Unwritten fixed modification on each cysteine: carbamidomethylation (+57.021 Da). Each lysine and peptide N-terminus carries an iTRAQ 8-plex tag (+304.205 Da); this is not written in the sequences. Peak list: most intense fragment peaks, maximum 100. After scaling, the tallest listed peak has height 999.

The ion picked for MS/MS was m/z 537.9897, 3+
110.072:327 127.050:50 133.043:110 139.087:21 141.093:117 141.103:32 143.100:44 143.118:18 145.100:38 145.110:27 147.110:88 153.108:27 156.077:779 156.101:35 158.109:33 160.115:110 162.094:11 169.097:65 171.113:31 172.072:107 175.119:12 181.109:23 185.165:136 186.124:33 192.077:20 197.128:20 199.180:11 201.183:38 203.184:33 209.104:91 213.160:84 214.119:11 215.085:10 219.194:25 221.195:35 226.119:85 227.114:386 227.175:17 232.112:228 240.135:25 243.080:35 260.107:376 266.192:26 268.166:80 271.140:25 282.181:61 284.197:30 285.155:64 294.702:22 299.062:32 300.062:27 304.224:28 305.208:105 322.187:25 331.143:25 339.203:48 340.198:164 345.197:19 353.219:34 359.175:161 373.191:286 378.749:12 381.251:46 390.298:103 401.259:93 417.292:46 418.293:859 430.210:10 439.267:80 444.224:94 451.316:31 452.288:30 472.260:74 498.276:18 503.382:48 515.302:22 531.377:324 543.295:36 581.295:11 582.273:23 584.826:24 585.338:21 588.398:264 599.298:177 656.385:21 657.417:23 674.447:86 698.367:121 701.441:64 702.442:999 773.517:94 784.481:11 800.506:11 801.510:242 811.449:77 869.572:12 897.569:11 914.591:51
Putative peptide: LLGNVLVCVLAH (confidence 99%)
Modified residues: only the fixed ones
Theoretical neutral mass: 1610.9485 Da
Mass error: -0.8 ppm
Share of listed intensity explained: 77%
Protein: Hemoglobin subunit beta (HBB, P68871)
Organism: Homo sapiens
Neutral mass: 1610.947 Da
Assignments: y1 156.077, y2 227.114, y3 340.198, y4 439.267, y5 599.298, y6 698.367, y7 811.449, b1 418.293, b2 531.377, b3 588.398, b4 702.442, b5 801.510, b6 914.591, y2-18 209.104, y3-18 322.187, b5-17 784.481, b6-17 897.569, a1 390.298, a2 503.382, a4 674.447, a5 773.517, int. LG-28 143.118, int. LG 171.113, int. GN 172.072, int. VL-28 185.165, int. NV-28 186.124, int. VL 213.160, int. NV 214.119, int. VC-28 232.112, int. VC 260.107, int. GNV 271.140, int. VLA 284.197, int. LGN 285.155, int. VCV 359.175, int. LVC 373.191, int. CVLA 444.224, int. VLVC 472.260, immonium H 110.072, immonium C(cam) 133.043

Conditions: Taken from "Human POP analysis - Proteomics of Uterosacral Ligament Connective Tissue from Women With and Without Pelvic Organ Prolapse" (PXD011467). Taxonomy: Homo sapiens. Sample conditions: material: uterosacral ligament connective tissue. Digested with trypsin. Instrument = Q Exactive.